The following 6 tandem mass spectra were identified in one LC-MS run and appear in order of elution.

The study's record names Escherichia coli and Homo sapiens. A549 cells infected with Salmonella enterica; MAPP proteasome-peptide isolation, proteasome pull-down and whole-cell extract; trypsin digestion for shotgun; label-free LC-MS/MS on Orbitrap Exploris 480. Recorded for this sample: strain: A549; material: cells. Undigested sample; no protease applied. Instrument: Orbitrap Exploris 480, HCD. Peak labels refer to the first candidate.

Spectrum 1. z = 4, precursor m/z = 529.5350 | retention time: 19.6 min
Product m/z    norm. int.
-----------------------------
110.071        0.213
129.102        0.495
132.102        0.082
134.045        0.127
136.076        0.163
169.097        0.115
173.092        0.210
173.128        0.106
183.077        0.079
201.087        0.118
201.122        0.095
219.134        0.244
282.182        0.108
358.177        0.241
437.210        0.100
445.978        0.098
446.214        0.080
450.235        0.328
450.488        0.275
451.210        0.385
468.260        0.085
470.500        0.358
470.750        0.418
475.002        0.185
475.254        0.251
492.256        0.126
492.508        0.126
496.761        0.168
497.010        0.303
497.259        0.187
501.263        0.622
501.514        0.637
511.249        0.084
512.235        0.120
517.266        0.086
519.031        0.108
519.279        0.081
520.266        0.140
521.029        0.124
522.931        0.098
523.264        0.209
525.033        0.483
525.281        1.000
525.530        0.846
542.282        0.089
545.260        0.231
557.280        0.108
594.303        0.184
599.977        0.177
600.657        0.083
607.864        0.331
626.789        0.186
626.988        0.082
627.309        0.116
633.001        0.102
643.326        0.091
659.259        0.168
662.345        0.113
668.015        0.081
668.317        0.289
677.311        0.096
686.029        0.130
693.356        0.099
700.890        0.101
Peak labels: 132.102 y1 +L | 219.134 y2 +S | 607.864 y10(2+) | 700.890 y12(2+) +GE | 358.177 b6(2+) | 451.210 b8(2+) +GE | 557.280 b14(3+) | 599.977 b15(3+) +K | 633.001 b16(3+) +V | 201.122 y2-H2O | 525.033 prec-H2O(4+) | 525.281 prec-NH3(4+) | 110.071 imm. H | 136.076 imm. Y | 525.530 prec-NH3(4+) M+1
Candidate: RREASDGEVRRGYHKVSL [probable]
PTMs: none | Molecular formula: C88H147N33O28 | Mass error: +0.7 ppm

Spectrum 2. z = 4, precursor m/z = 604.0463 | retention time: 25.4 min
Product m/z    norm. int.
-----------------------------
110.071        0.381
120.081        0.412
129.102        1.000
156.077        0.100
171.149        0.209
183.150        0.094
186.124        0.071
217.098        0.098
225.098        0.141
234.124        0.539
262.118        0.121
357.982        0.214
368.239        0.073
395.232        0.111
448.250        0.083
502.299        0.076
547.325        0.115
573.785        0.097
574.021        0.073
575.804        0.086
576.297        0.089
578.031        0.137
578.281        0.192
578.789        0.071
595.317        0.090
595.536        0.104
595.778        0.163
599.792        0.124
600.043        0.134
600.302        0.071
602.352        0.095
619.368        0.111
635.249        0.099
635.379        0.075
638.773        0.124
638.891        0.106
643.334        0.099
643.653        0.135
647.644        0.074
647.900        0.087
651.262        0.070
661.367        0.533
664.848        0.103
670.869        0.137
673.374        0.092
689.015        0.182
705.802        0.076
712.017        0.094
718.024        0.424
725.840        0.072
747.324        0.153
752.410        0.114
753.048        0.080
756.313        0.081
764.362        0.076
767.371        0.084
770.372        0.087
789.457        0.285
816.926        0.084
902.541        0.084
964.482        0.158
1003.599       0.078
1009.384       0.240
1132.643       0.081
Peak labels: 448.250 y4 | 547.325 y5 +V | 661.367 y6 +N | 789.457 y7 +K | 395.232 y7(2+) | 902.541 y8 +I | 1003.599 y9 +T | 502.299 y9(2+) | 1132.643 y10 +E | 670.869 y12(2+) +HA | 752.410 y13(2+) +Y | 816.926 y14(2+) +E | 964.482 y17(2+) +GTH | 643.334 y17(3+) | 689.015 y18(3+) +H | 718.024 y19(3+) +S | 262.118 b2 +NF | 705.802 b12(2+) | 756.313 b13(2+) +T | 747.324 b13-H2O(2+) | 234.124 a2 | 599.792 prec-NH3(4+) | 225.098 int. SH | 110.071 imm. H | 120.081 imm. F | 600.043 prec-NH3(4+) M+1
Candidate: NFSHGTHEYHAETIKNVRTAT [secure]
PTMs: none | Molecular formula: C104H157N33O34 | Mass error: -0.4 ppm

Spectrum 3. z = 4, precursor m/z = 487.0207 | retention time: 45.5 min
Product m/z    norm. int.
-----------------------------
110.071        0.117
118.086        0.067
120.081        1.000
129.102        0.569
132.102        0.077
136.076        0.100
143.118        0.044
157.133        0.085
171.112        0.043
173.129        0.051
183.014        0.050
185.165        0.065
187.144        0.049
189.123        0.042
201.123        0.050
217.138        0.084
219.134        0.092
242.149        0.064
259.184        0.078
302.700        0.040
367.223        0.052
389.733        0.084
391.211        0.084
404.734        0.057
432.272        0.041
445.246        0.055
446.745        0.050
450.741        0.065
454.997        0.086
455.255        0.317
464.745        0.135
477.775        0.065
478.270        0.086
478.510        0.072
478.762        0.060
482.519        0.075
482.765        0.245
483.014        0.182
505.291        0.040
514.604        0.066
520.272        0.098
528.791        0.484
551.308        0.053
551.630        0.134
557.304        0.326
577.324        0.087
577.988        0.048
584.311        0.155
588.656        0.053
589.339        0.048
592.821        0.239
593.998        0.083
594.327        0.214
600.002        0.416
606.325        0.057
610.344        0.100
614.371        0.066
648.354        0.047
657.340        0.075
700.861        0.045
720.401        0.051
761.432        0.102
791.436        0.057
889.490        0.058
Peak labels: 404.734 y6(2+) | 455.255 y7(2+) +T | 528.791 y8(2+) +F | 592.821 y9(2+) +Q | 657.340 y10(2+) +E | 700.861 y11(2+) +S | 557.304 y13(3+) +RI | 600.002 y14(3+) +K | 432.272 b3 +FKR | 761.432 b6 +ISE | 889.490 b7 +Q | 445.246 b7(2+) | 129.102 y1-H2O | 720.401 y5-NH3 | 791.436 y6-NH3 | 446.745 y7-NH3(2+) | 584.311 y9-NH3(2+) | 614.371 b5-H2O | 482.519 prec-H2O(4+) | 482.765 prec-NH3(4+) | 173.129 int. IS-CO | 201.123 int. IS | 120.081 imm. F | 483.014 prec-NH3(4+) M+1
Candidate: FKRISEQFTAMFRRK [secure]
PTMs: none | Molecular formula: C88H141N27O21S | Mass error: +1.1 ppm

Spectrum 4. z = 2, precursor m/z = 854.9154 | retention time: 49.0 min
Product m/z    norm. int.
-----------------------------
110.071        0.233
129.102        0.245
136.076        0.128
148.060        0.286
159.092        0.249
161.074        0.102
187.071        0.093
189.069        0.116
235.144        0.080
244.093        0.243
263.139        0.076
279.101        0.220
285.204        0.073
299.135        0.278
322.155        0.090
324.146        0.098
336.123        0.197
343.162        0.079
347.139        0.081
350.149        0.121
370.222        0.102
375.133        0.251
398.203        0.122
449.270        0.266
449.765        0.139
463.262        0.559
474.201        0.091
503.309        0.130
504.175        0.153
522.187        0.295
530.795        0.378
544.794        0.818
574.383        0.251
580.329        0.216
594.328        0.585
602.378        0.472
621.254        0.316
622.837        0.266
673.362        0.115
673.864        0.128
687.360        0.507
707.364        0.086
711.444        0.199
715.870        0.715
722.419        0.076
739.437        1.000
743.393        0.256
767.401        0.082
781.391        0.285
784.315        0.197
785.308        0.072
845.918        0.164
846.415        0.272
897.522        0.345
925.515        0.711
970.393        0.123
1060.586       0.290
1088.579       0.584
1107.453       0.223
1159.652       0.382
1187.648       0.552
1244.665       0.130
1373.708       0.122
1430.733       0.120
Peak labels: 148.060 y1 +E | 279.101 y2 +M | 336.123 y3 +G | 522.187 y5 +GE | 621.254 y6 +V | 784.315 y7 +Y | 970.393 y8 +W | 1107.453 y9 +H | 285.204 b2 +KR | 503.309 b4 +AF | 602.378 b5 +V | 739.437 b6 +H | 925.515 b7 +W | 463.262 b7(2+) | 1088.579 b8 +Y | 544.794 b8(2+) | 1187.648 b9 +V | 594.328 b9(2+) | 1244.665 b10 +G | 622.837 b10(2+) | 1373.708 b11 +E | 687.360 b11(2+) | 1430.733 b12 +G | 715.870 b12(2+) | 781.391 b13(2+) +M | 504.175 y5-H2O | 707.364 b12-NH3(2+) | 574.383 a5 | 711.444 a6 | 897.522 a7 | 1060.586 a8 | 1159.652 a9 | 845.918 prec-H2O(2+) | 161.074 int. GM-CO | 187.071 int. GE | 189.069 int. GM | 235.144 int. YV-CO | 244.093 int. GEG | 263.139 int. YV | 322.155 int. WY-CO | 324.146 int. HW | 343.162 int. VGEG | 350.149 int. WY | 375.133 int. GEGM | 110.071 imm. H | 136.076 imm. Y | 159.092 imm. W | 846.415 prec-H2O(2+) M+1
Candidate: KRAFVHWYVGEGME [secure]
PTMs: none | Molecular formula: C79H113N21O20S | Mass error: -1.7 ppm

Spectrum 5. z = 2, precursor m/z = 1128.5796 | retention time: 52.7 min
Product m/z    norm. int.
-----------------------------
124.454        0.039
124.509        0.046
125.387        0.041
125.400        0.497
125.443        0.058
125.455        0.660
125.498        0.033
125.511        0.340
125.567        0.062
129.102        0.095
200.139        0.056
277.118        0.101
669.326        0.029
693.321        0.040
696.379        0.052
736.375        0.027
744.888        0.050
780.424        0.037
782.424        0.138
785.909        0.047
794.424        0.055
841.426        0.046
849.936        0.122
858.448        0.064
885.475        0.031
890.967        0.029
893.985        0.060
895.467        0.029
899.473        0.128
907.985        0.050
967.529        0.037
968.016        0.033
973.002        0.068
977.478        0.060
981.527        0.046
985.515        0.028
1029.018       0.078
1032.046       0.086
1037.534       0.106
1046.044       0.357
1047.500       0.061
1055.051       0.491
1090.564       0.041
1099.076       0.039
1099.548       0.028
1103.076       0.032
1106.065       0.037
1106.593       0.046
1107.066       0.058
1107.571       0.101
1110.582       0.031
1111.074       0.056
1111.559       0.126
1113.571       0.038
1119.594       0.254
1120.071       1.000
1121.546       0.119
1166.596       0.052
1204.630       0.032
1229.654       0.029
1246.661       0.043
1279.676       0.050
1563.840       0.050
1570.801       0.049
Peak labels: 669.326 y5 | 1166.596 y9 | 1279.676 y10 +I | 1563.840 y12 +QR | 782.424 y12(2+) | 985.515 y15(2+) +YNE | 1029.018 y16(2+) +S | 200.139 b2 +AK | 693.321 b6 | 977.478 b8 +QR | 1090.564 b9 +I | 1246.661 b10 +R | 744.888 b12(2+) +QN | 794.424 b13(2+) +V | 858.448 b14(2+) +Q | 907.985 b15(2+) +V | 981.527 b16(2+) +F | 1046.044 b17(2+) +E | 277.118 y2-H2O | 895.467 y14-NH3(2+) | 1229.654 b10-NH3 | 736.375 b12-NH3(2+) | 1570.801 b13-NH3 | 785.909 b13-NH3(2+) | 849.936 b14-NH3(2+) | 899.473 b15-NH3(2+) | 973.002 b16-NH3(2+) | 1037.534 b17-NH3(2+) | 1119.594 prec-H2O(2+) | 1120.071 prec-NH3(2+)
Candidate: AKSYNEQRIRQNVQVFEF [secure]
PTMs: none | Molecular formula: C100H154N30O30 | Mass error: -0.0 ppm

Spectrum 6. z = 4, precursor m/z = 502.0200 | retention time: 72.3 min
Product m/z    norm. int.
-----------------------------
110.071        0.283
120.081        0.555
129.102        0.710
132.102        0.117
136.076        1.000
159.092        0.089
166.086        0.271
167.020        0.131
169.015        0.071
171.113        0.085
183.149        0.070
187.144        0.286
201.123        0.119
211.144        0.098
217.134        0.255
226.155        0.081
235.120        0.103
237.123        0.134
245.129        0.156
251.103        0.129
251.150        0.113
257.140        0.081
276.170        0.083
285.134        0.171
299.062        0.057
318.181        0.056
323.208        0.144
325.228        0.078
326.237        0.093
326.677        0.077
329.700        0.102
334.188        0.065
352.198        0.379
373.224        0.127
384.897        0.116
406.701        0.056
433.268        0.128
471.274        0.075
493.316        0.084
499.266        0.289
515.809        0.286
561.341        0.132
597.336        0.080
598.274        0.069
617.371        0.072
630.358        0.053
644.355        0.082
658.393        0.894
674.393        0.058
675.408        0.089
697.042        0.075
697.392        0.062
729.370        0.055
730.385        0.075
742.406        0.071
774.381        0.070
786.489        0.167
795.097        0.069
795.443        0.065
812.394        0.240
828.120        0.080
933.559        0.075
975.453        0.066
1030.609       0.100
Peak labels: 166.086 y1 +F | 237.123 y2 +A | 561.341 y5 +PKV | 658.393 y6 +P | 329.700 y6(2+) | 786.489 y7 +K | 933.559 y8 +F | 1030.609 y9 +P | 515.809 y9(2+) | 597.336 y10(2+) +Y | 352.198 b3 +TIH | 499.266 b4 +F | 812.394 b7 +PTD | 406.701 b7(2+) | 975.453 b8 +Y | 318.181 y3-H2O | 334.188 b3-H2O | 187.144 a2 | 471.274 a4 | 171.113 int. VA | 217.134 int. FP-CO | 226.155 int. KP | 245.129 int. FP | 251.150 int. IH | 257.140 int. HF-CO | 276.170 int. FK | 285.134 int. HF | 323.208 int. KPP | 373.224 int. PFK | 493.316 int. PPKVA | 110.071 imm. H | 120.081 imm. F | 136.076 imm. Y
Candidate: TIHFPTDYPFKPPKVAF [secure]
PTMs: none | Molecular formula: C100H141N21O23 | Mass error: -0.0 ppm